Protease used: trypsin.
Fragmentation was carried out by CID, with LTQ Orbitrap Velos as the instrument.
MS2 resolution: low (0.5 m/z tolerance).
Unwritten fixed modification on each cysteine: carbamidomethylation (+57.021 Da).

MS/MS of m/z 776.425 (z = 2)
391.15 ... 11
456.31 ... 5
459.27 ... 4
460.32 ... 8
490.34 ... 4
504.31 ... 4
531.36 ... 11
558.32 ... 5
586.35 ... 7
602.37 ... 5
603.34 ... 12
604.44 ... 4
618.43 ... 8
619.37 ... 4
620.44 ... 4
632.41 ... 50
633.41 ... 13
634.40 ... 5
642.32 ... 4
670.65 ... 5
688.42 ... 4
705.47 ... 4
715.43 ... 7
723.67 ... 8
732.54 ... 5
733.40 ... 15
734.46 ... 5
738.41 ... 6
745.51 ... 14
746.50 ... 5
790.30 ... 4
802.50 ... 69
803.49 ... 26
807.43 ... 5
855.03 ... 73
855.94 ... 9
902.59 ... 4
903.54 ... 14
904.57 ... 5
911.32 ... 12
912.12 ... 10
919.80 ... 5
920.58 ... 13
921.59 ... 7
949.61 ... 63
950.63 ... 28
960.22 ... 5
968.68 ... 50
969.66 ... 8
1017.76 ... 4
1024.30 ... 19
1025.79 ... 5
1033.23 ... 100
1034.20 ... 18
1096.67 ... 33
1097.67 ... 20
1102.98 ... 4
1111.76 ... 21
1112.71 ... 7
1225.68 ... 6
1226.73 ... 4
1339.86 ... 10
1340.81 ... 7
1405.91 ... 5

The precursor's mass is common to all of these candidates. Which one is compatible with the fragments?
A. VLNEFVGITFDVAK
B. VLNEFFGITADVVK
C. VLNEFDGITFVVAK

B, sequence VLNEFFGITADVVK.

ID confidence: 0.99
Fragment matches: {"b4": 456.31, "y4": 460.32, "y5": 531.36, "b5-17": 586.35, "b5": 603.34, "b5 13C": 604.44, "y6": 632.41, "y6 13C": 633.41, "b6-18": 732.54, "b6-17": 733.40, "b6-17 13C": 734.46, "y7": 745.51, "y7 13C": 746.50, "y8": 802.50, "y8 13C": 803.49, "b7": 807.43, "b8-18": 902.59, "b8-17": 903.54, "b8-17 13C": 904.57, "b8": 920.58, "b8 13C": 921.59, "y9": 949.61, "y9 13C": 950.63, "y10": 1096.67, "y10 13C": 1097.67, "y11": 1225.68, "y11 13C": 1226.73, "y12": 1339.86, "y12 13C": 1340.81, "b13": 1405.91}